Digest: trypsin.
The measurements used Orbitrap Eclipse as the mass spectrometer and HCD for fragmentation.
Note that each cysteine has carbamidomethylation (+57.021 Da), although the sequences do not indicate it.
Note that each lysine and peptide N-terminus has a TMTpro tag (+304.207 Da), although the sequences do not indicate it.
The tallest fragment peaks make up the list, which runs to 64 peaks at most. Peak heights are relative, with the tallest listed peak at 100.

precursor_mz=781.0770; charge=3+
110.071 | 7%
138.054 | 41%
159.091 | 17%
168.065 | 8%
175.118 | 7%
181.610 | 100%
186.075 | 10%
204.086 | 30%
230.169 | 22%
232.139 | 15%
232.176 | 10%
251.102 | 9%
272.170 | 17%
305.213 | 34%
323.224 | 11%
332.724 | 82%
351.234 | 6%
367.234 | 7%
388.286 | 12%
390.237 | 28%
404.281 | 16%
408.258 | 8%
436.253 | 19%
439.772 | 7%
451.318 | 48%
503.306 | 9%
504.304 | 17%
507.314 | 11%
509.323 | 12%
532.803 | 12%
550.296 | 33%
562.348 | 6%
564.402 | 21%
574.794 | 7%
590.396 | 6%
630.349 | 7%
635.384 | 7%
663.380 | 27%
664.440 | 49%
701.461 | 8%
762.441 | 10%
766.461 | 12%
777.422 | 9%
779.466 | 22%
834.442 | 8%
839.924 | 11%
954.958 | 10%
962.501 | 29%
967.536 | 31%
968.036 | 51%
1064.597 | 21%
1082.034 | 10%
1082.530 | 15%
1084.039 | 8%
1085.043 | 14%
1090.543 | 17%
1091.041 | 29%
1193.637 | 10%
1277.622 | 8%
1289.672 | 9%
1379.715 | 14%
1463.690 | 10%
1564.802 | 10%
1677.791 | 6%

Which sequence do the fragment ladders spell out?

The precursor is at m/z 781.0770, its charge is 3+, and its neutral mass is 2340.209 Da.

y ions in order from the C-terminus, measured from water plus a proton (19.018):
y1 451.318: +432.300 = K(+304.21)
y3 664.440: +213.122 = a mass that would fit G + R, or N + V
y4 779.466: +115.026 = a mass that would fit D
y ion 1064.597: +285.131 = a mass that would fit E + R, or V + W
y ion 1193.637: +129.040 = E
y ion 1379.715: +186.078 = W
y ion 1564.802: +185.087 = a mass that would fit A + N, or G + Q
End of the y ladder to MH+: 776.41 = a stretch of undetermined residues

From the N-terminus, the b series, with one proton (1.007) as its origin:
b1 436.253: +435.246 = M with the terminal +304.21
b2 550.296: +114.043 = N
b3 663.380: +113.084 = L/I
b4 777.422: +114.042 = N
b5 834.442: +57.020 = G
b6 962.501: +128.059 = Q
b8 1277.622: +315.121 = a mass that would fit E + W
b ion 1463.690: +186.068 = a mass that would fit W, or A + D, or E + G
b ion 1677.791: +214.101 = a mass that would fit D + V
Step from the last b ion to MH+ less water: 645.41 = a stretch of undetermined residues

b 1463.690 plus y 779.466 differs from the neutral mass plus two protons by 99.07 = V

That gives MNLNGQWE<186.068>V<115.026><213.122>K; these steps do not settle the rest. Each L may be isoleucine.

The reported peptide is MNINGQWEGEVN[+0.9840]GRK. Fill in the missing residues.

The gap of 186.068 is GE, calculated 186.064.
The gap of 115.026 is N[+0.9840], calculated 115.027.
The gap of 213.122 is GR, calculated 213.123.
The whole peptide comes to 2340.214 Da, against 2340.209 measured.

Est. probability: 99%
Interpreted peaks: [(159.091, "imm W"), (305.213, "intact tag"), (332.724, "y3++"), (390.237, "y4++"), (408.258, "a1"), (436.253, "b1"), (439.772, "y5++"), (451.318, "y1"), (532.803, "y7++"), (550.296, "b2"), (590.396, "y2-NH3"), (635.384, "a3"), (663.380, "b3"), (664.440, "y3"), (762.441, "y4-NH3"), (777.422, "b4"), (779.466, "y4"), (834.442, "b5"), (839.924, "y12++"), (962.501, "b6"), (1064.597, "y7"), (1193.637, "y8"), (1277.622, "b8"), (1379.715, "y9"), (1463.690, "b10"), (1564.802, "y11"), (1677.791, "b12")]